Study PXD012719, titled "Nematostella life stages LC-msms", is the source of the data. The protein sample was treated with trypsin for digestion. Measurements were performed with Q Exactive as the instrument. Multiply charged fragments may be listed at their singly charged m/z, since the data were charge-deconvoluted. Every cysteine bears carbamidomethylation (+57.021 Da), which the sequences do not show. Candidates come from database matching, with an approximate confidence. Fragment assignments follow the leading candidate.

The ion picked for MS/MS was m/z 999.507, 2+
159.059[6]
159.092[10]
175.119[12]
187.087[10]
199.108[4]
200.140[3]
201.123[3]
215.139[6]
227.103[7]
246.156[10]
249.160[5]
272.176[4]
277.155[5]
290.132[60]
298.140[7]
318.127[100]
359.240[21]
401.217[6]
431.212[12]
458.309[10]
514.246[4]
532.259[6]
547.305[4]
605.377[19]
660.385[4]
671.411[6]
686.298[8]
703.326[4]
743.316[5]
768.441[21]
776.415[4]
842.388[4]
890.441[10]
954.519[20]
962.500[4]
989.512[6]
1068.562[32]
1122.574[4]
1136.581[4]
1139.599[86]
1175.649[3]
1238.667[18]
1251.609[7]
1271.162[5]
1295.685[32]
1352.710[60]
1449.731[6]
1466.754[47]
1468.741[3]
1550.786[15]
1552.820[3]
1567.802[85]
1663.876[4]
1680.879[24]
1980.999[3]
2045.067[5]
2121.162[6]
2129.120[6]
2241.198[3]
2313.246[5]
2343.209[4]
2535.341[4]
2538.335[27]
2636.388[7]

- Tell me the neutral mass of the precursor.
  It comes to 1996.999 Da, via (m/z − 1.00728) × 2.

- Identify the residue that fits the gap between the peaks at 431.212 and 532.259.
  Gap of 101.047 observed, consistent with residue mass 101.048 for threonine (T).

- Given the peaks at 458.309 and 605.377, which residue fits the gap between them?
  The match is phenylalanine (F): gap 147.068, residue mass 147.068.

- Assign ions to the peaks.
  175.119 is y1+ +R | 246.156 is y2+ +A | 359.240 is y3+ +L | 458.309 is y4+ +V | 605.377 is y5+ +F | 768.441 is y6+ +Y | 954.519 is y7+ +W | 1068.562 is y8+ +N | 1139.599 is y9+ +A | 1238.667 is y10+ +V | 1295.685 is y11+ +G | 1352.710 is y12+ +G | 1466.754 is y13+ +N | 1567.802 is y14+ +T | 1680.879 is y15+ +I | 318.127 is b2+ +MW | 431.212 is b3+ +I | 532.259 is b4+ +T | 703.326 is b6+ +NG | 1122.574 is y9-NH3+ | 1449.731 is y13-NH3+ | 1550.786 is y14-NH3+ | 514.246 is b4-H2O+ | 686.298 is b6-NH3+ | 743.316 is b7-NH3+ | 842.388 is b8-NH3+ | 290.132 is a2+ | 215.139 is int(IT) | 401.217 is int(WIT) | 159.092 is imm W

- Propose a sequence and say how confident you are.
  MWITNGGVANWYFVLAR
Assignment confidence: 0.99

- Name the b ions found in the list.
  b2, b3, b4 and b6.

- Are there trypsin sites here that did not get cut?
  None.